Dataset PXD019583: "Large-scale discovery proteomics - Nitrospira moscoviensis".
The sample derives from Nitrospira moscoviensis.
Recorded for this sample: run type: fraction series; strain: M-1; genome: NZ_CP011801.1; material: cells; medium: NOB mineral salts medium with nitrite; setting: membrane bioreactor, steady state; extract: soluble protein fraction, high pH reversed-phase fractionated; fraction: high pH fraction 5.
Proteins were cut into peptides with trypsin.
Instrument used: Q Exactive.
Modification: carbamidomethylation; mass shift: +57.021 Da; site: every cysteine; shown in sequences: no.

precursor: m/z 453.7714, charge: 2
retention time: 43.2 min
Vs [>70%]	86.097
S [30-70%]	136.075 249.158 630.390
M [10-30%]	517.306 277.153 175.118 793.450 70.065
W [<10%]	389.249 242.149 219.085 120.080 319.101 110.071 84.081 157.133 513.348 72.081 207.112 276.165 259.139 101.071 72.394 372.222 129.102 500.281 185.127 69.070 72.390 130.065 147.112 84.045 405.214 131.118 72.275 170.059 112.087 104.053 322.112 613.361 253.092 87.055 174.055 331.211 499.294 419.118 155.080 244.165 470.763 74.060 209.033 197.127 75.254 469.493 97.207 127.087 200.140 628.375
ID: IYLQITR - 99%
Mods: none
Formula: C42H71N11O11
Precursor error: -5.7 ppm
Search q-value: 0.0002
Protein: D-alanine aminotransferase (dat, A0A0K2GIU1)
Residues: 98-104
Species: Nitrospira moscoviensis
Precursor neutral mass: 905.528 Da
Order not fixed by the main ion series: none
Peak assignments: imm(T) = 74.060 | imm(Q-NH3) = 84.045 | imm(L/I) = 86.097 | imm(Q) = 101.071 | imm(R-NH3) = 112.087 | imm(Y) = 136.075 | y(1) = 175.118 | int LQ = 242.149 | a(2) = 249.158 | b(2)-H2O = 259.139 | y(2) = 276.165 | b(2) = 277.153 | b(3)-H2O = 372.222 | y(3) = 389.249 | int YLQ = 405.214 | y(4)-H2O = 499.294 | b(4)-H2O = 500.281 | y(4) = 517.306 | b(5)-H2O = 613.361 | y(5) = 630.390 | y(6) = 793.450